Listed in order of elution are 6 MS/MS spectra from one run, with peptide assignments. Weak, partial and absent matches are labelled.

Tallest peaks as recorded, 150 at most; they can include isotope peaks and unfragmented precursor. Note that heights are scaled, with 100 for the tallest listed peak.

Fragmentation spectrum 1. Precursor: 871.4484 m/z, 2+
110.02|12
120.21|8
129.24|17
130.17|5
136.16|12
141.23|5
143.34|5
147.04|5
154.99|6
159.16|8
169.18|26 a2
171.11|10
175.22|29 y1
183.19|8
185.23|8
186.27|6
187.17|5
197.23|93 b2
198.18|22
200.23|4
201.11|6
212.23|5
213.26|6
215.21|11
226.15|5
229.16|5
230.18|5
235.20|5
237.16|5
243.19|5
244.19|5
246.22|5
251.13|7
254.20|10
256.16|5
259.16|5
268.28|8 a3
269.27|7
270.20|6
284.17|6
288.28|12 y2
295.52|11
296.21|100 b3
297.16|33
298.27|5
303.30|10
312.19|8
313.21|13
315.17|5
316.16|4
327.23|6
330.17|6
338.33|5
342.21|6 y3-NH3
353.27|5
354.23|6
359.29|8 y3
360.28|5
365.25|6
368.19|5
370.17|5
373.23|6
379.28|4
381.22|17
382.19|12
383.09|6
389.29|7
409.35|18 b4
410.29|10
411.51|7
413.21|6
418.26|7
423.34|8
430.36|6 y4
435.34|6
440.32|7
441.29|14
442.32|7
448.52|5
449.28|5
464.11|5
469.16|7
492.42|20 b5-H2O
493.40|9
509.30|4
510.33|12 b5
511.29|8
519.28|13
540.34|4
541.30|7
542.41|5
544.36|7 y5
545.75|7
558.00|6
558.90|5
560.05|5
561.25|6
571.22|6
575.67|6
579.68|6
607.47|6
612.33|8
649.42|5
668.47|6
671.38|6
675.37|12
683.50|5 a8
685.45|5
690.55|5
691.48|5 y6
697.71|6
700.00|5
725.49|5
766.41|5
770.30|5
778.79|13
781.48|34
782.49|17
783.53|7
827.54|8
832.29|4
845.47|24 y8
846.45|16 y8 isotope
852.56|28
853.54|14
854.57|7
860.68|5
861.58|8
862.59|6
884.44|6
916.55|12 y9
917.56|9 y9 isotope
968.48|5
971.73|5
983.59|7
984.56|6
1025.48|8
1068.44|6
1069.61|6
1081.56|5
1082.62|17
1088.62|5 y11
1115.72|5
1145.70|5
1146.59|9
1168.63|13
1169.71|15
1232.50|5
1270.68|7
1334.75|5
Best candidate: (+26.02)-IGVLTSGGDAPGM(+15.99)NAAIR, likely, 80%; or (+26.02)-IGVLTSGGDAP(+15.99)GMNAAIR, long shot, 10%
These differ only in where the modification sits.

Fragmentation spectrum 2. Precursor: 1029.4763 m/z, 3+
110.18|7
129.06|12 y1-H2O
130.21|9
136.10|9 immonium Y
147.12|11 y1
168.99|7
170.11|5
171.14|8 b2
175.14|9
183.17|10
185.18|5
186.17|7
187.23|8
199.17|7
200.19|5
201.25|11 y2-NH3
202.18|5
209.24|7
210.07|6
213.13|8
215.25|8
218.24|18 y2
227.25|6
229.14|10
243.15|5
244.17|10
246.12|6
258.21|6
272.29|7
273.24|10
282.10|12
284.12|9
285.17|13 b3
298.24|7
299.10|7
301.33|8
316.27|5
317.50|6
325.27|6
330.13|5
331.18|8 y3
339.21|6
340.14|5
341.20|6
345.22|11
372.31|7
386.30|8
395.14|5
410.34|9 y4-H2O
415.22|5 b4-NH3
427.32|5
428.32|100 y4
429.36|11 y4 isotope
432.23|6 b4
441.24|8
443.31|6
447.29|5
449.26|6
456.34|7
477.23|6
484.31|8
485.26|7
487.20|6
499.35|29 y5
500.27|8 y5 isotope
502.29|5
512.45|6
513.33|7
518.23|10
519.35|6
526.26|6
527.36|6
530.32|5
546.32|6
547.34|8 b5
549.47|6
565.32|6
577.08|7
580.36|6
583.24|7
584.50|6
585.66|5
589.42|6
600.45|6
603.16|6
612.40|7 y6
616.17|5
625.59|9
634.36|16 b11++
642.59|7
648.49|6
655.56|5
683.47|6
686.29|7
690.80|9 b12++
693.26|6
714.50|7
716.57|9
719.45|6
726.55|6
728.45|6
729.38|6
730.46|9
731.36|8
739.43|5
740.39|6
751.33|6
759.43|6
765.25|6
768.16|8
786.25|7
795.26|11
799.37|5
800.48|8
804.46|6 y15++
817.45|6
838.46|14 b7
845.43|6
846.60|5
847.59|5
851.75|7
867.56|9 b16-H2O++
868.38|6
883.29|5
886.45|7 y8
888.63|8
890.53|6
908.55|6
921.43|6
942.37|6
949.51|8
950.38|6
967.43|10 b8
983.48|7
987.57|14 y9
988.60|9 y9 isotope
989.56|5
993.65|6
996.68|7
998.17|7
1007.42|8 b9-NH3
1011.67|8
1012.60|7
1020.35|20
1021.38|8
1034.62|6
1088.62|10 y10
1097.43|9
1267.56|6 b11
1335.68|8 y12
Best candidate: (+42.01)-GANFDKYEGQDIVSNASC(+57.02)TTNC(+57.02)LAPLAK, very likely, 90%
Modified residues: acetylation on the N-terminus, carbamidomethylation on C18 and carbamidomethylation on C22 | Precursor mass error: -1.6 ppm | Intensity explained: 33% | Backbone bonds with an ion: 19 of 27 | Order not shown by the fragments: G1-A2, K6-Y7, G9-D11, S14-A16, S17-C18, N21-C22

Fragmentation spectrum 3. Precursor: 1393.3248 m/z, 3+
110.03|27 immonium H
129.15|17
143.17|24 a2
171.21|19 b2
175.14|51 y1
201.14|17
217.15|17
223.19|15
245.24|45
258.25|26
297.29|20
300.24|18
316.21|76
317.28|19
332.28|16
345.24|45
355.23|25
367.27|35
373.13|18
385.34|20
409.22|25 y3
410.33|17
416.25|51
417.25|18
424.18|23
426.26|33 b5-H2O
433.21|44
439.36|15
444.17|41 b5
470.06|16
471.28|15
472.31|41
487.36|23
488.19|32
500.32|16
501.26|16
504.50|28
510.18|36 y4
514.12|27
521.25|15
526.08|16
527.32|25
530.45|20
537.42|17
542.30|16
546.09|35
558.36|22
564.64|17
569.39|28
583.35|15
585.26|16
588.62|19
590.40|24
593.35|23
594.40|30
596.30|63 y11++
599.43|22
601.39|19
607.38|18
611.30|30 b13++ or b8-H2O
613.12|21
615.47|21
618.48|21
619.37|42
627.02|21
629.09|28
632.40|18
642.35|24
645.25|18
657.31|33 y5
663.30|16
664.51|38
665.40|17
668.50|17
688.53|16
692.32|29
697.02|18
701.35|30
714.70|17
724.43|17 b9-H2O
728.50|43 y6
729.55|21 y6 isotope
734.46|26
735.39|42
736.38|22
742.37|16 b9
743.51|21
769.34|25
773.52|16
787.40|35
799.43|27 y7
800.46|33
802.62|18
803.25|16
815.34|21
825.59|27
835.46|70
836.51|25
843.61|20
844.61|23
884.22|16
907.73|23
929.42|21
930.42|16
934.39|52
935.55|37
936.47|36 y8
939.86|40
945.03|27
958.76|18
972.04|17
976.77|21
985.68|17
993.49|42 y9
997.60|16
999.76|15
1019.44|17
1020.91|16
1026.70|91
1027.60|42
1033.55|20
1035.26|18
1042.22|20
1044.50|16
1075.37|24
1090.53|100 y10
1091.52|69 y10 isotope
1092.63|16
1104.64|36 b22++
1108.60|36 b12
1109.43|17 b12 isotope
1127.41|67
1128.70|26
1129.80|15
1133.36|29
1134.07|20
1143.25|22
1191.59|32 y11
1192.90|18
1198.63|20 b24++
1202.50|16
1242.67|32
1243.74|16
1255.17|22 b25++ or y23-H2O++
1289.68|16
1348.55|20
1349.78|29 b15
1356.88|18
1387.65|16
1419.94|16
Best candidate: VASGEAGGITQHIGAYHVETDNGMITFLDTPGHAAFTSM(+15.99)R picked at isotope +2, near certain, 98%
Modified residues: oxidation on M39 | Intensity explained: 24% | Backbone bonds with an ion: 17 of 39 | Order not shown by the fragments: V1-A2, S3-E5, A6-I9, T10-H12, I13-A15, Y16-N22, G23-M24, I25-D29, S38-M39

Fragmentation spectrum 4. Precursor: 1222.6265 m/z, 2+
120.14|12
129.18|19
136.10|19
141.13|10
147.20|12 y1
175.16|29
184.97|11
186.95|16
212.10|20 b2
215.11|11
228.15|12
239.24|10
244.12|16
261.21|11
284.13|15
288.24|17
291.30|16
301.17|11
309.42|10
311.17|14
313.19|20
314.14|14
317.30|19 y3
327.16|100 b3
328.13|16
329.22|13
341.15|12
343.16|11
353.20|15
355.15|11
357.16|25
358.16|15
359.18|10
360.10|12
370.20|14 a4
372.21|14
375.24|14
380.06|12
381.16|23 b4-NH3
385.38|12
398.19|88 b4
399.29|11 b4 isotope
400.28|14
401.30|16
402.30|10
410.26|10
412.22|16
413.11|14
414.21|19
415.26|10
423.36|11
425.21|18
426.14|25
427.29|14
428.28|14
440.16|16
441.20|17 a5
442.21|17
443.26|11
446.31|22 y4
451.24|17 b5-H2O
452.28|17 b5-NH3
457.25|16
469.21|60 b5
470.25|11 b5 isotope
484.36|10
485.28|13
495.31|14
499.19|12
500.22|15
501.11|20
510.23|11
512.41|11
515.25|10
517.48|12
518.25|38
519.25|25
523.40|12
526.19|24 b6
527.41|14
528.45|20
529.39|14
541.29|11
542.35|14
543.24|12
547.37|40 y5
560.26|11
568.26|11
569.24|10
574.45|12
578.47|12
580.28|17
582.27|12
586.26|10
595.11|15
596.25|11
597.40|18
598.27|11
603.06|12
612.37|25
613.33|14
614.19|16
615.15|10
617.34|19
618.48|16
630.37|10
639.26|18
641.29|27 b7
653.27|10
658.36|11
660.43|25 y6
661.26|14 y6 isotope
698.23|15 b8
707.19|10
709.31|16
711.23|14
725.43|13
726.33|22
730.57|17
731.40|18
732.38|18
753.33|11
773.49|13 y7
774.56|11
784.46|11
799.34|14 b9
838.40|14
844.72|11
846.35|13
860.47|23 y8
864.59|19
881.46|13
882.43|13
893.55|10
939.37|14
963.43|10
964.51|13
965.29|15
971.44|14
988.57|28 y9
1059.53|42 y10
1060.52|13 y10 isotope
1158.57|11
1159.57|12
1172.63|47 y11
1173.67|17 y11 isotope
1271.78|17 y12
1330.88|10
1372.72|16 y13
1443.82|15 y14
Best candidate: (+26.02)-ANDAAGDGTTTATVLAQSIITEGLK, very likely, 90%
Modified residues: an acetaldehyde adduct on the N-terminus | Precursor mass error: -2.4 ppm | Intensity explained: 33% | Backbone bonds with an ion: 21 of 24 | Order not shown by the fragments: A1-N2, G23-L24

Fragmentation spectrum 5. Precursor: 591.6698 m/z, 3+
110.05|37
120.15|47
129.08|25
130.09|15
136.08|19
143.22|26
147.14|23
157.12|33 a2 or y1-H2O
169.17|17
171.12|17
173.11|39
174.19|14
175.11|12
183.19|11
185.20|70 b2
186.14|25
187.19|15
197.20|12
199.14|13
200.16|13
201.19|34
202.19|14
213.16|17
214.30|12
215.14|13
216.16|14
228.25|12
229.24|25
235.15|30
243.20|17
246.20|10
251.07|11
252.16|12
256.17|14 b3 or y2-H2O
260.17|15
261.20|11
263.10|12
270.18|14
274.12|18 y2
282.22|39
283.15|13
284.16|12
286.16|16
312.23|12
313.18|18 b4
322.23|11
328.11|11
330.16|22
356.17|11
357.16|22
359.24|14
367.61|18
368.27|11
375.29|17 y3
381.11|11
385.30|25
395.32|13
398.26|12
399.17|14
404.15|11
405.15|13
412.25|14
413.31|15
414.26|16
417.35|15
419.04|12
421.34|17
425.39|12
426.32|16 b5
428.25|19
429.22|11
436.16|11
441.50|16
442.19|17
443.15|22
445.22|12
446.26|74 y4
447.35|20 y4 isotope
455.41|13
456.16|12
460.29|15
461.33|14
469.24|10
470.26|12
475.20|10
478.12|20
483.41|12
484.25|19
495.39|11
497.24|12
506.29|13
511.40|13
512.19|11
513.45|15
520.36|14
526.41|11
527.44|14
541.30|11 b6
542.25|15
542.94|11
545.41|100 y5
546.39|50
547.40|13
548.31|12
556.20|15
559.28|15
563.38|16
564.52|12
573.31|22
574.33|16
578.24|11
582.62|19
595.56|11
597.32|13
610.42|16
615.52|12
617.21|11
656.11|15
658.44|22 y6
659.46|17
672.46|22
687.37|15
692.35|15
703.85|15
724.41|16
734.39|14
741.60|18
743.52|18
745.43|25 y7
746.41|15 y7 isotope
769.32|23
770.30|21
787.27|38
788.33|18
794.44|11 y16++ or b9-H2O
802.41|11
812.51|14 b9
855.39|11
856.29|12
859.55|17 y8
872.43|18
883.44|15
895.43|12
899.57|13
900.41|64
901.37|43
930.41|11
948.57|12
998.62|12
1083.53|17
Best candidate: LAAGIDLGTTNSLVATVR picked at isotope +1, near certain, 99%
Modified residues: none | Intensity explained: 18% | Backbone bonds with an ion: 12 of 17 | Order not shown by the fragments: L1-A2, A3-G4, L7-T9, V17-R18

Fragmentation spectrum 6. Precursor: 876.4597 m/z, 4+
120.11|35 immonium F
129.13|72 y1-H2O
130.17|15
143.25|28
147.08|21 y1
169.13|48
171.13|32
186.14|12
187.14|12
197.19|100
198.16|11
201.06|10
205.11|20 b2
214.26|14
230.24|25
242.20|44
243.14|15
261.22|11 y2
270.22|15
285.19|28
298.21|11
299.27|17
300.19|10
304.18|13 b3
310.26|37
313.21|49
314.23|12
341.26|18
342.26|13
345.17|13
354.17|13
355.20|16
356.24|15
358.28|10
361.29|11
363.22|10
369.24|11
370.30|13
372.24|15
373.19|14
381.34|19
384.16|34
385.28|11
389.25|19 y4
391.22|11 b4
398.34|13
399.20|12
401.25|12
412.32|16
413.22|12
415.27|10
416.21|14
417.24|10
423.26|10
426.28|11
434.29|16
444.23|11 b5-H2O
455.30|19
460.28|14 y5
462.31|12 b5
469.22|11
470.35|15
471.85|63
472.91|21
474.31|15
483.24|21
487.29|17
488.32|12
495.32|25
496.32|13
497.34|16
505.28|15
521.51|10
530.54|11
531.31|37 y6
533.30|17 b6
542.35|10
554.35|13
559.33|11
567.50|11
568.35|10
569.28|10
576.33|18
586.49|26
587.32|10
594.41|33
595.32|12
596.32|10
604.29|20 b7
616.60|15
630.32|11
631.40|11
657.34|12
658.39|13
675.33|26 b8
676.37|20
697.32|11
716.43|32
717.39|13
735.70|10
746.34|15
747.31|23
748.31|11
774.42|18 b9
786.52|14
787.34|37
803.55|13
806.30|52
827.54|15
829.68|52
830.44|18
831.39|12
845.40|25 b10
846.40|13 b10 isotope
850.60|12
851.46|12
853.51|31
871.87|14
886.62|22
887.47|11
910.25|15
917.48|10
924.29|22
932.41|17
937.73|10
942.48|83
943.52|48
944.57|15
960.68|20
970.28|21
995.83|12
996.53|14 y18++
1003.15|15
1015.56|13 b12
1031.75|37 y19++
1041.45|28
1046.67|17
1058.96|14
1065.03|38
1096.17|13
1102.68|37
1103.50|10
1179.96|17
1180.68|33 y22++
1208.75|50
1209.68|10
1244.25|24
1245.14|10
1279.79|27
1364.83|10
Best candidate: FGVSAAAAVAVAAGPAEAAEEKTEFDVILK(+58.01)AAGANK, likely, 75%; or other, long shot, 25%

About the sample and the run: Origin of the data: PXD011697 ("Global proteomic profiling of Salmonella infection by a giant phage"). Experimental condition: organism: Salmonella enterica serovar Typhimurium; material: cells; medium: M9CA medium with glucose. Protease: trypsin. The data come from Orbitrap Fusion Lumos. Fragments were measured at unit resolution, so match them within 0.5 m/z.